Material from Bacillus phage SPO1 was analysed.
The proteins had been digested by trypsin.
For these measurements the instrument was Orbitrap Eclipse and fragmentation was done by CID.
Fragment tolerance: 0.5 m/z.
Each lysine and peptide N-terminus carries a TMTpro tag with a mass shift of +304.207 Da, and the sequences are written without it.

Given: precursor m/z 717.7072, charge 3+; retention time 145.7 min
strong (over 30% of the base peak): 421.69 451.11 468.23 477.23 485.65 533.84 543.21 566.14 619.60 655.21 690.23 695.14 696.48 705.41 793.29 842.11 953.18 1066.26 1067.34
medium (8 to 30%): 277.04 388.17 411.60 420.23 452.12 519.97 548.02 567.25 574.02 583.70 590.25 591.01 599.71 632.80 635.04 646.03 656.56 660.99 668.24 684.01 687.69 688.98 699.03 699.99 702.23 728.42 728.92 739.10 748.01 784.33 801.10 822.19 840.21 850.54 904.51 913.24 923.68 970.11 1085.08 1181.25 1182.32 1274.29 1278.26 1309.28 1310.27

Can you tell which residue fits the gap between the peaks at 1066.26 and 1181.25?
Subtraction gives 114.99, which matches the residue mass of aspartate (D) (115.03).

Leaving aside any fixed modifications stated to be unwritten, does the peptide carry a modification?
Yes, as follows: oxidation on M11.

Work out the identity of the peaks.
y1 at 451.11, y2 at 566.14, y3 at 695.14, y4 at 842.11, y4(2+) at 421.69, y5 at 913.24, y6 at 970.11, y6(2+) at 485.65, y7 at 1085.08, y7(2+) at 543.21, y8(2+) at 599.71, y9(2+) at 656.56, b4 at 739.10, b5 at 840.21, b6 at 953.18, b7 at 1066.26, b7(2+) at 533.84, b8 at 1181.25, b9(2+) at 619.60, b10 at 1309.28, b10(2+) at 655.21, b11(2+) at 728.92, b12(2+) at 793.29, b13(2+) at 850.54, y2-H2O at 548.02, b10-H2O(2+) at 646.03, b12-H2O(2+) at 784.33, b5-H2O or y12(2+) at 822.19, y1+i at 452.12, y2+i at 567.25, b7+i at 1067.34, b8+i at 1182.32, b10+i at 1310.27

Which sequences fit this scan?
GFTETLLDGAM[Oxidation]EDK
Match confidence: 0.99

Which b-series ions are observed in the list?
b4, b5, b6, b7, b8, b9, b10, b11, b12 and b13.

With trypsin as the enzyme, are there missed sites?
Count: 0.